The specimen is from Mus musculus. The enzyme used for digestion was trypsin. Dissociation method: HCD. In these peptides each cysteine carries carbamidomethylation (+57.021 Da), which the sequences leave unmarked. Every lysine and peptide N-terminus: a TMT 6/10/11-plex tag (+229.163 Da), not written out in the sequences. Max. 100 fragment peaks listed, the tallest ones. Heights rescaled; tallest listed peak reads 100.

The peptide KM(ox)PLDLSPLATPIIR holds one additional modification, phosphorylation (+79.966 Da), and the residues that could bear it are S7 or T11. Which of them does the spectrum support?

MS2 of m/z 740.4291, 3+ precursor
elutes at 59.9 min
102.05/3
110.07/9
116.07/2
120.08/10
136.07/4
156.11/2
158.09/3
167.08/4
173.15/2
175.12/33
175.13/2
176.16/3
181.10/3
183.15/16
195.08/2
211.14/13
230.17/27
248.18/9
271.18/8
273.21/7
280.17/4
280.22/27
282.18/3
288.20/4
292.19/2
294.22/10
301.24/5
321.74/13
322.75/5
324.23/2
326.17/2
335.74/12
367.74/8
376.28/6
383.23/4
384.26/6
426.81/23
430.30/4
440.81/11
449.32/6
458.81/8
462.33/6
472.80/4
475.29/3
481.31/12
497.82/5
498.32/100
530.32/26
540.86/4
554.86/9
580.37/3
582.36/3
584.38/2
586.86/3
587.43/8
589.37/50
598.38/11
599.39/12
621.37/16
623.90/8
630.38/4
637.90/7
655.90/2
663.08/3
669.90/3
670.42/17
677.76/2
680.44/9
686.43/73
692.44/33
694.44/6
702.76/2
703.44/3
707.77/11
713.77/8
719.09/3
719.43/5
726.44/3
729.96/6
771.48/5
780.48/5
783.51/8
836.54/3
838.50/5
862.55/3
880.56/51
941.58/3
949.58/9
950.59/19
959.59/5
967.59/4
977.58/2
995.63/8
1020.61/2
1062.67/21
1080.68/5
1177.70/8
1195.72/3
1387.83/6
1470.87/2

S7 carries the modification: KM(ox)PLDLS(ph)PLATPIIR. Take y5 at 599.39, y6 at 670.42 and y8 at 880.56: this evidence fits S7 and not T11.

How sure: almost certain, 99%
Peak annotations: 158.09 = y1-NH3 | 175.12 = y1 | 230.17 = tag ion | 271.18 = y2-NH3 | 282.18 = int. PLA | 288.20 = y2 | 294.22 = b1²⁺ | 324.23 = int. PII | 326.17 = int. PLD | 367.74 = b2²⁺ | 383.23 = int. PLAT | 384.26 = y3-NH3 | 472.80 = b4²⁺ | 475.29 = y9-H3PO4²⁺ | 481.31 = y4-NH3 | 530.32 = b5²⁺ | 582.36 = y5-NH3 | 586.86 = b6²⁺ | 587.43 = b1 | 599.39 = y5 | 621.37 = b7-H3PO4²⁺ | 669.90 = b8-H3PO4²⁺ | 670.42 = y6 | 707.77 = parent-H3PO4³⁺ | 719.09 = parent-CH4SO³⁺ | 719.43 = parent-CH4SO³⁺+i | 726.44 = b9-H3PO4²⁺ | 783.51 = y7 | 862.55 = y8-H2O | 880.56 = y8 | 949.58 = y9-H3PO4 | 995.63 = b5-CH4SO | 1062.67 = y10-H3PO4 | 1177.70 = y11-H3PO4 | 1387.83 = y13-H3PO4